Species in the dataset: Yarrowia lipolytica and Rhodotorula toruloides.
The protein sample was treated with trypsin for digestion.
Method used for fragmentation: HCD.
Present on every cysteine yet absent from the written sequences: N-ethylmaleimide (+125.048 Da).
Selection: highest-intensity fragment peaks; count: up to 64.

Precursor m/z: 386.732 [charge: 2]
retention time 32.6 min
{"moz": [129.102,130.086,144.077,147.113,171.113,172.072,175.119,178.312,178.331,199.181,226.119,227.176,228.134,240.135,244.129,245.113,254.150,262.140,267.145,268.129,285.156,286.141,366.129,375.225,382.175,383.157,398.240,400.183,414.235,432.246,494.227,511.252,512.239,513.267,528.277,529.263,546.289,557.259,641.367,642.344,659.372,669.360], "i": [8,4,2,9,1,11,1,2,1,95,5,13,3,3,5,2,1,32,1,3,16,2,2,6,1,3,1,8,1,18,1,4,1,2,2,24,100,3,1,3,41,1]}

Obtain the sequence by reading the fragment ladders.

In neutral form, the 2+ precursor at m/z 386.732 has a mass of 771.449 Da.

For the y series, read from the C-terminus and start from water plus a proton (19.018):
y1 147.113: +128.095 = K
y2 262.140: +115.027 = D
y3 375.225: +113.085 = L/I
y4 432.246: +57.021 = G
y5 546.289: +114.043 = N
y6 659.372: +113.083 = L/I
Step from the last y ion to MH+: 113.08 = L/I

With a proton (1.007) as the starting point, the b ladder from the N-terminus reads:
b2 227.176: +226.169 = a mass that would fit L/I + L/I
b4 398.240: +171.064 = a gap that may be G + N (this step gives no order)
Last b -> MH+ - H2O (whole peptide): 356.21 = an unassigned stretch

The assignment is LINGLDK, and calculation gives its mass as 771.449 Da. The ladders do not distinguish L from I.

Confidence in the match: confident
Matched peaks: 129.102 -> y1-H2O | 130.086 -> y1-NH3 | 144.077 -> NG-CO internal | 147.113 -> y1 | 171.113 -> GL internal | 172.072 -> NG internal | 199.181 -> a2 | 227.176 -> b2 | 228.134 -> IN internal | 244.129 -> y2-H2O | 245.113 -> y2-NH3 | 262.140 -> y2 | 285.156 -> ING internal | 286.141 -> GLD internal | 375.225 -> y3 | 398.240 -> b4 | 400.183 -> NGLD internal | 414.235 -> y4-H2O | 432.246 -> y4 | 528.277 -> y5-H2O | 529.263 -> y5-NH3 | 546.289 -> y5 | 641.367 -> y6-H2O | 642.344 -> y6-NH3 | 659.372 -> y6